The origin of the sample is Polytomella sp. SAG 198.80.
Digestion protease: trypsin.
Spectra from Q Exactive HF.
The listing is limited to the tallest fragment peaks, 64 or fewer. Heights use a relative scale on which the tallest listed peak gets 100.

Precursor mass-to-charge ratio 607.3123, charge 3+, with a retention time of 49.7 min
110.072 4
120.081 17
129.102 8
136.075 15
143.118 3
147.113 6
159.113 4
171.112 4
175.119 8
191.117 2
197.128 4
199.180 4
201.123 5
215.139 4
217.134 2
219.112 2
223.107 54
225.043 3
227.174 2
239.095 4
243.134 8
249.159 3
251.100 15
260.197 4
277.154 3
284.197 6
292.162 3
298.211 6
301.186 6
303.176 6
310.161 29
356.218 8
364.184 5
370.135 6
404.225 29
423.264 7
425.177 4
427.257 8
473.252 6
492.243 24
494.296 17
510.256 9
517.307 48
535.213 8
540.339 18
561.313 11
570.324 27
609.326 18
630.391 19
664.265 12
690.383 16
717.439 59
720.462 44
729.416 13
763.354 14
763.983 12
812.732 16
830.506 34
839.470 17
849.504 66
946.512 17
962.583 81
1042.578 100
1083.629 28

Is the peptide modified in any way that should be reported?
No, none to report.

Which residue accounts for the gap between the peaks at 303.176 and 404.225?
Here the gap is 101.049, a match for threonine (T) with its residue mass of 101.048.

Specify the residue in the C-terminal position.
Arginine, written R.

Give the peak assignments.
175.119 = y1 +R, 303.176 = y3 +GA, 404.225 = y4 +T, 517.307 = y5 +I, 630.391 = y6 +L, 830.506 = y8 +LS, 1042.578 = y10 +PD, 570.324 = y11(2+) +P, 561.313 = y11-18(2+), 664.265 = b7-17, 510.256 = int. PPDLS, 120.081 = immonium F

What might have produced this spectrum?
FSNGGAFPPDLSLITGAR
How sure: near certain, 99%

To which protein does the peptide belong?
Cytochrome c domain-containing protein (PPAR00522_LOCUS13016, A0A7S0V9L0, Polytomella parva), residues 171 to 188.